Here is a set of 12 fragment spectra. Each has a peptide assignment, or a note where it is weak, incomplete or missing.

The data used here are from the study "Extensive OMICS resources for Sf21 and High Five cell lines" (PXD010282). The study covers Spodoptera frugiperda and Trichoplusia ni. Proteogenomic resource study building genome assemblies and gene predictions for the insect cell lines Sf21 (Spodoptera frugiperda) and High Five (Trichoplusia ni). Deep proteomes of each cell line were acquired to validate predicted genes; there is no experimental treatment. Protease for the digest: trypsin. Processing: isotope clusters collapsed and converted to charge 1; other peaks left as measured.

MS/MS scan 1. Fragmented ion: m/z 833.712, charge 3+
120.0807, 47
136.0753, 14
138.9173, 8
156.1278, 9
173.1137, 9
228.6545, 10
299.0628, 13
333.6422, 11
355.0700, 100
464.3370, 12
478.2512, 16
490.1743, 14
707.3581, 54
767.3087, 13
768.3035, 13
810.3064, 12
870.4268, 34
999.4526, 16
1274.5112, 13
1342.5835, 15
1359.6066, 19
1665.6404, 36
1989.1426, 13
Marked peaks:
mz,ion
478.2512,y4
707.3581,y7
870.4268,y8
999.4526,y9
1359.6066,y13
767.3087,b6
1342.5835,y13-NH3
120.0807,imm F
136.0753,imm Y
Potential peptides:
  LC[Carbamidomethyl]DYNTLFISGTDEYGTATETK - fairly confident
Elemental formula: C108H163N25O41S
Calculated monoisotopic mass: 2498.1159 Da
Explained intensity: 45%
Protein's organism: Trichoplusia ni
Neutral mass: 2498.114 Da

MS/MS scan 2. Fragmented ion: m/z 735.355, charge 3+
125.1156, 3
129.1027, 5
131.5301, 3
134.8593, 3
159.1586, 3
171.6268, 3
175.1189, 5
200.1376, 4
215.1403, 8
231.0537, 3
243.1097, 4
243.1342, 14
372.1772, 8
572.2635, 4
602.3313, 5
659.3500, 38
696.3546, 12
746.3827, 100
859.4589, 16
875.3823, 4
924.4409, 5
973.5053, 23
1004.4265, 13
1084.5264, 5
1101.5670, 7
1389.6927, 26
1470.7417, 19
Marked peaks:
mz,ion
175.1189,y1
602.3313,y5
659.3500,y6
746.3827,y7
859.4589,y8
973.5053,y9
1101.5670,y10
243.1342,b2
372.1772,b3
875.3823,b7
1004.4265,b8
1084.5264,y10-NH3
215.1403,a2
243.1097,int(QN)
Potential peptides:
  IEEIM[Oxidation]DQEVQNLSGGELQR - confident
Elemental formula: C90H150N26O36S
Calculated monoisotopic mass: 2203.0427 Da
Explained intensity: 73%
Neutral mass: 2203.043 Da

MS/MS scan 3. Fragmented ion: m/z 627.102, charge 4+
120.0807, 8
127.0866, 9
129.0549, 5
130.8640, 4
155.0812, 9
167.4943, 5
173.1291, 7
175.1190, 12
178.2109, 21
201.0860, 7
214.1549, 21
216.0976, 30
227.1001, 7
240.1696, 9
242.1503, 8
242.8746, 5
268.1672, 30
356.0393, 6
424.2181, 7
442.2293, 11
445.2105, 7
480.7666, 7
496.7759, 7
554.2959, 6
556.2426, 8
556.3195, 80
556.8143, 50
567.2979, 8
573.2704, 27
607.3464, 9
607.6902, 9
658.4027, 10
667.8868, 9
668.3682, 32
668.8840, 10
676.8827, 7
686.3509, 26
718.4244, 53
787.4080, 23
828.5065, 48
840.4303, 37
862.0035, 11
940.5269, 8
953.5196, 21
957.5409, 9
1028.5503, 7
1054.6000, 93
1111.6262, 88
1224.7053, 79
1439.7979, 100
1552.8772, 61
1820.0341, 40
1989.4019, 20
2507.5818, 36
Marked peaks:
mz,ion
175.1190,y1
658.4027,y5
828.5065,y7
957.5409,y8
1054.6000,y9
1111.6262,y10
556.3195,y10²⁺
1224.7053,y11
676.8827,y12²⁺
1439.7979,y13
1552.8772,y14
862.0035,y16²⁺
1820.0341,y17
607.3464,y17³⁺
242.1503,b2
442.2293,b4
573.2704,b5
686.3509,b6
840.4303,b8
953.5196,b9
940.5269,y8-NH3
667.8868,y12-H2O²⁺
668.3682,y12-NH3²⁺
424.2181,b4-H2O
556.2426,b5-NH3
214.1549,a2
127.0866,int(PG-CO)
155.0812,int(PG)
201.0860,int(AE)
216.0976,int(SQ)
268.1672,int(LPG)
445.2105,int(IAEM)
Potential peptides:
  QIAEMLPGILSQLGPEGLNQLKR - confident
Elemental formula: C110H189N31O33S
Calculated monoisotopic mass: 2504.3785 Da
Explained intensity: 75%
Neutral mass: 2504.379 Da

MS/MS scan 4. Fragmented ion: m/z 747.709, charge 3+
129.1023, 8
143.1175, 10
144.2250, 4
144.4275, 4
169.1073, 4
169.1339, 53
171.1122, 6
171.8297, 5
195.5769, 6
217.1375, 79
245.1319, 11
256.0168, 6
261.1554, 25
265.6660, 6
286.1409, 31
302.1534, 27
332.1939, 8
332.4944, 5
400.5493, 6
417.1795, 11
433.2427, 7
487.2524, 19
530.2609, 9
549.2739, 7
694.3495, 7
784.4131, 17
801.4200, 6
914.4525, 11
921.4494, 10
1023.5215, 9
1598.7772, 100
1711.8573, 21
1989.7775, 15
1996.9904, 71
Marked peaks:
mz,ion
261.1554,y2
332.1939,y3
433.2427,y4
921.4494,y8
1598.7772,y15
1711.8573,y16
1996.9904,y19
245.1319,b2
302.1534,b3
530.2609,b5
129.1023,y1-H2O
217.1375,a2
143.1175,int(GL-CO)
171.1122,int(GL)
286.1409,int(GLD)
417.1795,int(MGLD)
Potential peptides:
  IMGLDLPDGGHLTHGFFTANK - fairly confident
Elemental formula: C101H153N27O29S
Calculated monoisotopic mass: 2240.1048 Da
Explained intensity: 70%
Protein's organism: Trichoplusia ni
Neutral mass: 2240.105 Da

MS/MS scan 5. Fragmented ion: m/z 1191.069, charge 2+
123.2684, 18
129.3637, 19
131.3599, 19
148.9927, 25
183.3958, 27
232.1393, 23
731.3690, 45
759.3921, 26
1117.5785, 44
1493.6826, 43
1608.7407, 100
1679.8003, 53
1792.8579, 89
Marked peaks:
mz,ion
232.1393,y2
731.3690,y7
1117.5785,y11
1608.7407,y15
1679.8003,y16
1792.8579,b18
Potential peptides:
  SAAEMVLADDNFSSIVAAVEEGR - fairly confident
Elemental formula: C100H161N27O38S
Calculated monoisotopic mass: 2380.1217 Da
Explained intensity: 67%
Neutral mass: 2380.123 Da

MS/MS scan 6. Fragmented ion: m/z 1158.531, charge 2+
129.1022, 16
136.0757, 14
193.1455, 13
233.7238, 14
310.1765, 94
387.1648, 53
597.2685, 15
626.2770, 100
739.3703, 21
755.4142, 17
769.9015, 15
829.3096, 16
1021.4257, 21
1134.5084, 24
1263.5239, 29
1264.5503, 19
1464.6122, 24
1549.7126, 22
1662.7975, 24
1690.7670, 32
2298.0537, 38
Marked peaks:
mz,ion
310.1765,y2
626.2770,y6
739.3703,y7
387.1648,b3
1021.4257,b8
1134.5084,b9
1263.5239,b10
1464.6122,b13
1690.7670,b15
129.1022,y1-H2O
1662.7975,a15
136.0757,imm Y
Potential peptides:
  RDDNVC[Carbamidomethyl]NFLEGGSLIGGSDYK - fairly confident
Elemental formula: C97H150N28O36S
Calculated monoisotopic mass: 2315.0488 Da
Explained intensity: 73%
Neutral mass: 2315.047 Da

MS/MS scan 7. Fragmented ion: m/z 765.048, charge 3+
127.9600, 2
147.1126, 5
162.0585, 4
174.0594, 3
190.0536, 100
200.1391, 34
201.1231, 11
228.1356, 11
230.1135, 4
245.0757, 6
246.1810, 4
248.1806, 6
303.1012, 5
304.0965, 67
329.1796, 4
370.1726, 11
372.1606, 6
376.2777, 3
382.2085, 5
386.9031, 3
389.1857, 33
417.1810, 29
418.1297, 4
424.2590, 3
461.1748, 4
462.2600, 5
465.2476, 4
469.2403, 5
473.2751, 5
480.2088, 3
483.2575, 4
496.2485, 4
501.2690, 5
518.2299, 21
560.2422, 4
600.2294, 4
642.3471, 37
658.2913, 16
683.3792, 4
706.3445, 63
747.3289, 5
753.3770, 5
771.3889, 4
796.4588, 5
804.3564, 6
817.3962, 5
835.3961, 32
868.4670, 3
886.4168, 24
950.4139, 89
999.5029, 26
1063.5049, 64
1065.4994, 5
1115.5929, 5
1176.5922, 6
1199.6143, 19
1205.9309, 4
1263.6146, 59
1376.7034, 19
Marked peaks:
mz,ion
147.1126,y1
246.1810,y2
462.2600,y4
706.3445,y6
835.3961,y7
950.4139,y8
1063.5049,y9
1176.5922,y10
1263.6146,y11
1376.7034,y12
190.0536,b1
304.0965,b2
417.1810,b3
518.2299,b4
747.3289,b7
804.3564,b8
642.3471,y6-CH4SO
771.3889,y7-CH4SO
886.4168,y8-CH4SO
999.5029,y9-CH4SO
1199.6143,y11-CH4SO
658.2913,b6-H2O
162.0585,a1
389.1857,a3
200.1391,int(NI-CO)
201.1231,int(IS)
228.1356,int(NI)
230.1135,int(SAA)
245.0757,int(DE)
329.1796,int(NIT)
560.2422,int(PM[Oxidation]SEV)
Potential peptides:
  [Acetyl]-M[Oxidation]NITSAAGIISLLDEPM[Oxidation]SEVK - confident
Elemental formula: C97H165N23O36S2
Calculated monoisotopic mass: 2292.1229 Da
Explained intensity: 87%
Protein's organism: Spodoptera frugiperda
Neutral mass: 2292.122 Da

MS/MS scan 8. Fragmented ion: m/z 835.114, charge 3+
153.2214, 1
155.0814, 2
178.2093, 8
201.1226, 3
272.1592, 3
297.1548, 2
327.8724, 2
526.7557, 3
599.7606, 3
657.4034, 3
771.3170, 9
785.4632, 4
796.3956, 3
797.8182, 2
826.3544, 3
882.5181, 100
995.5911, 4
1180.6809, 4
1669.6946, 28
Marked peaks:
mz,ion
657.4034,y6
785.4632,y8
882.5181,y9
995.5911,y10
1180.6809,y13
201.1226,b2
272.1592,b3
155.0814,int(PG)
297.1548,int(PGAA)
Potential peptides:
  SLAPLGAEEGAAGAGAGGALPGAALVQAR - fairly confident
Elemental formula: C107H179N33O36
Calculated monoisotopic mass: 2502.3190 Da
Explained intensity: 67%
Protein's organism: Trichoplusia ni
Neutral mass: 2502.320 Da

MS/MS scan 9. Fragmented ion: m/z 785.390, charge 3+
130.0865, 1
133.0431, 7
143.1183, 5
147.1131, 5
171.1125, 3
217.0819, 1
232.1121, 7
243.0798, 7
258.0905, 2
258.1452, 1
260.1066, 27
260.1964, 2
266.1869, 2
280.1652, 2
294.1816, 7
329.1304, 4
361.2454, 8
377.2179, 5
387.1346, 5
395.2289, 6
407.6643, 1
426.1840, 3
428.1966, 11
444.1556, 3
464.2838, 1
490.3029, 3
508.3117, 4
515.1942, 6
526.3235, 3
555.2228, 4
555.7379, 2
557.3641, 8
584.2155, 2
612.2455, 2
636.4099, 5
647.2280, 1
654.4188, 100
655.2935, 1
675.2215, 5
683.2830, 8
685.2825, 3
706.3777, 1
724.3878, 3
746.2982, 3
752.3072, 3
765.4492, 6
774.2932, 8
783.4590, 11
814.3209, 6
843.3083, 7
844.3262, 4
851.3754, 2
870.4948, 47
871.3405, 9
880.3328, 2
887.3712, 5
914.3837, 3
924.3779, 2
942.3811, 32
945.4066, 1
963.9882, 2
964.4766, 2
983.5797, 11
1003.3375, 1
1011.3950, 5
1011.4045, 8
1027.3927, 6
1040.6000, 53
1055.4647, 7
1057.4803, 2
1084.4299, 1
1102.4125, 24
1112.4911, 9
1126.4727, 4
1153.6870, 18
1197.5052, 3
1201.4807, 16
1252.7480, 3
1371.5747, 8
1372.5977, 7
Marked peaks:
mz,ion
147.1131,y1
260.1964,y2
361.2454,y3
557.3641,y5
654.4188,y6
783.4590,y7
870.4948,y8
983.5797,y9
1040.6000,y10
1153.6870,y11
1252.7480,y12
963.9882,y18²⁺
260.1066,b2
428.1966,b4
685.2825,b6
814.3209,b7
871.3405,b8
942.3811,b9
1102.4125,b10
1201.4807,b11
1371.5747,b13
130.0865,y1-NH3
636.4099,y6-H2O
765.4492,y7-H2O
924.3779,b9-H2O
232.1121,a2
914.3837,a9
143.1183,int(LG-CO)
171.1125,int(LG)
217.0819,int(SE)
258.0905,int(C[Carbamidomethyl]P)
258.1452,int(GIS)
294.1816,int(PPV)
329.1304,int(C[Carbamidomethyl]PA)
387.1346,int(PC[Carbamidomethyl]E)
395.2289,int(PPVT)
426.1840,int(C[Carbamidomethyl]PAP)
444.1556,int(PC[Carbamidomethyl]EG)
508.3117,int(PPVTI)
515.1942,int(PC[Carbamidomethyl]EGA)
555.2228,int(PAPC[Carbamidomethyl]E)
612.2455,int(PAPC[Carbamidomethyl]EG)
675.2215,int(PC[Carbamidomethyl]EGAC[Carbamidomethyl])
133.0431,imm C(cam)
Potential peptides:
  VC[Carbamidomethyl]PAPC[Carbamidomethyl]EGAC[Carbamidomethyl]VLGISEPPVTIK - confident
Elemental formula: C101H168N26O32S3
Calculated monoisotopic mass: 2353.1480 Da
Explained intensity: 79%
Neutral mass: 2353.148 Da

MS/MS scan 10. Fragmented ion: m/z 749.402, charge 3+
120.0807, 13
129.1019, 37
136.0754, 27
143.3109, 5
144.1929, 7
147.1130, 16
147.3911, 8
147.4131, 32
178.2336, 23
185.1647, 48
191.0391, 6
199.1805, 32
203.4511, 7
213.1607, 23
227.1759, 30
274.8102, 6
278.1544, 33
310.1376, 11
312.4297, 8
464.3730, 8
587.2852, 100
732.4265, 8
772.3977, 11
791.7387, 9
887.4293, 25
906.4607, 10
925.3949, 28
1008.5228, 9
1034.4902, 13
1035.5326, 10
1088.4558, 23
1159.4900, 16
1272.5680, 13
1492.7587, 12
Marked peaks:
mz,ion
147.1130,y1
278.1544,y2
587.2852,y5
772.3977,y7
887.4293,y8
1034.4902,y9
1492.7587,y13
213.1607,b2
129.1019,y1-H2O
1008.5228,y18-H2O²⁺
185.1647,a2
310.1376,int(PPD)
120.0807,imm F
136.0754,imm Y
Potential peptides:
  LVENGIKPVYVFDGKPPDMK - fairly confident
Elemental formula: C104H164N24O29S
Calculated monoisotopic mass: 2245.1817 Da
Explained intensity: 57%
Neutral mass: 2245.184 Da

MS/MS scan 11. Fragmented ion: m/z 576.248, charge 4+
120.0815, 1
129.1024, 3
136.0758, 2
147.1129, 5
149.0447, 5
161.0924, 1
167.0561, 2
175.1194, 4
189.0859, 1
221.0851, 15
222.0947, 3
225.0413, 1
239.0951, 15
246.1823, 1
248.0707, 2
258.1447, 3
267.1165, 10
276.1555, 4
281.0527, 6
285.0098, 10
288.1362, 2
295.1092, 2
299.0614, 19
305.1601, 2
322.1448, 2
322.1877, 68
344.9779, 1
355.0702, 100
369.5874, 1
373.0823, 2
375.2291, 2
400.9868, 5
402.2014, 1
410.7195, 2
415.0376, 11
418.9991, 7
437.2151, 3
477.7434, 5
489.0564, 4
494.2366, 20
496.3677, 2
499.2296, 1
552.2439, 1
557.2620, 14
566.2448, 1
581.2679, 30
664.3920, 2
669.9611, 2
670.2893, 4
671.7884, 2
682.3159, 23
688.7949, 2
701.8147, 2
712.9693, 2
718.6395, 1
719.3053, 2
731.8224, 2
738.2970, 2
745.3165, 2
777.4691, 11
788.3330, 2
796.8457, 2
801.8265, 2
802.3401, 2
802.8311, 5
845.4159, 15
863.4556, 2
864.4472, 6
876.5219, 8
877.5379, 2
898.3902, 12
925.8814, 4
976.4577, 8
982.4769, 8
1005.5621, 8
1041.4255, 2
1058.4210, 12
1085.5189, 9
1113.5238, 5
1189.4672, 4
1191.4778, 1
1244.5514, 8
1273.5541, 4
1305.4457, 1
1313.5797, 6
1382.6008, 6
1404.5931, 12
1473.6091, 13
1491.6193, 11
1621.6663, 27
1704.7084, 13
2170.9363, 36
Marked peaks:
mz,ion
175.1194,y1
322.1877,y2
437.2151,y3
494.2366,y4
581.2679,y5
682.3159,y6
898.3902,y8
1058.4210,y9
1189.4672,y10
669.9611,y17³⁺
2170.9363,y18
295.1092,b2
566.2448,b4
976.4577,b8
1113.5238,b9
557.2620,b9²⁺
1244.5514,b10
1404.5931,b11
1491.6193,b12
305.1601,y2-NH3
1621.6663,y14-H2O
1473.6091,b12-H2O
801.8265,b13-H2O²⁺
267.1165,a2
1085.5189,a9
161.0924,int(TS-CO)
189.0859,int(TS)
248.0707,int(C[Carbamidomethyl]S)
120.0815,imm F
136.0758,imm Y
670.2893,y17³⁺ M+1
Potential peptides:
  MYDRPLAEHMC[Carbamidomethyl]SETSGDFR - confident
Elemental formula: C95H144N28O33S3
Calculated monoisotopic mass: 2300.9613 Da
Explained intensity: 49%
Protein's organism: Trichoplusia ni
Neutral mass: 2300.963 Da

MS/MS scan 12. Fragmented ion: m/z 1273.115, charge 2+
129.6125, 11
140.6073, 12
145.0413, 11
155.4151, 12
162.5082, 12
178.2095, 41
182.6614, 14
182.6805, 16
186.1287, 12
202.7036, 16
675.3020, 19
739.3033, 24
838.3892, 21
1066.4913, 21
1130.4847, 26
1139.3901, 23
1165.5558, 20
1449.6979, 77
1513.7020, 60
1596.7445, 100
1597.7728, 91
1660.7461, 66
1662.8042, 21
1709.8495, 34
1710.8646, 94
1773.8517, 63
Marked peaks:
mz,ion
739.3033,y7
1130.4847,y10
1513.7020,y14
1660.7461,y15
1773.8517,y16
1165.5558,y11-CH4SO
1449.6979,y14-CH4SO
1709.8495,y16-CH4SO
Potential peptides:
  VASTENGIIFGNIVYEVSGASM[Oxidation]DR - tentative
Neutral mass: 2544.215 Da